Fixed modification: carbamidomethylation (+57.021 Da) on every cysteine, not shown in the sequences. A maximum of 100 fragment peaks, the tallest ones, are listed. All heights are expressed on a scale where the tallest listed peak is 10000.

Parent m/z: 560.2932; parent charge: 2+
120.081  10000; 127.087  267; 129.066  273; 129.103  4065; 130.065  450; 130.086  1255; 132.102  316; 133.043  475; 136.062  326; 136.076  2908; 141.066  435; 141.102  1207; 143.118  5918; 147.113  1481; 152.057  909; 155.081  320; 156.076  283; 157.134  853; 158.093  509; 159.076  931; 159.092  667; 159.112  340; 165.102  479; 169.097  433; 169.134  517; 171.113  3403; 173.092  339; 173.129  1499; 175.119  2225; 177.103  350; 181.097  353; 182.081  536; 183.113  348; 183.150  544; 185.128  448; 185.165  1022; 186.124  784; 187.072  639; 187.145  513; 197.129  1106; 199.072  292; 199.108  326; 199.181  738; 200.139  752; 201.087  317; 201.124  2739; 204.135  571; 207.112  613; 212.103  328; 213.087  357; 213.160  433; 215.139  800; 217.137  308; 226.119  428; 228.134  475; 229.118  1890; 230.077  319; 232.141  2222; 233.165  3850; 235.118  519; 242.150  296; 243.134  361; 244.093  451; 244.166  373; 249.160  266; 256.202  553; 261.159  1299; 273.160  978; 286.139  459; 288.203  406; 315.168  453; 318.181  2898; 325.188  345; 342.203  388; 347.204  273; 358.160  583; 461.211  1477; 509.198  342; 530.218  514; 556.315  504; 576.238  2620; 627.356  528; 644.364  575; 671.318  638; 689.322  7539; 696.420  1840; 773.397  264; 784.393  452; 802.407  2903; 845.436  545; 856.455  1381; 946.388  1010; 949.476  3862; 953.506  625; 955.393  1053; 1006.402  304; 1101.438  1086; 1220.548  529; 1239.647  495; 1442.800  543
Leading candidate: AVFILDNDGR
Certainty: almost certain
Elemental formula: C49H78N14O16; Bond coverage: 7 of 9; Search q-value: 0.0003; Source protein: Coatomer subunit zeta-2 (Copz2, Q9JHH9); Stretches of unproven order: A1-V2, N7-D8
Peak assignments: 120.081 F immonium, 143.118 a2+, 158.093 y1-NH3+, 171.113 b2+, 175.119 y1+, 201.124 internal LD-CO, 229.118 internal LD, 230.077 internal DN, 232.141 y2+, 233.165 internal FI-CO, 261.159 internal FI, 318.181 b3+, 342.203 internal ILD, 461.211 y4+, 576.238 y5+, 671.318 y6-H2O+, 689.322 y6+, 784.393 y7-H2O+, 802.407 y7+, 949.476 y8+

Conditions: Sample organism: Mus musculus. The study asks how deficiency of insulin-degrading enzyme (IDE) affects protein homeostasis and the unfolded protein response in pancreatic beta cells. Islets from three IDE knockout and three wild-type non-obese diabetic (NOD) mice were compared by label-free proteomics, each sample injected three times. Recorded for this sample: strain: NOD; material: pancreatic islets. Digestion: trypsin. Mass spectrometer: timsTOF. Fragment m/z values are singly charged equivalents where a charge could be assigned, and as recorded otherwise.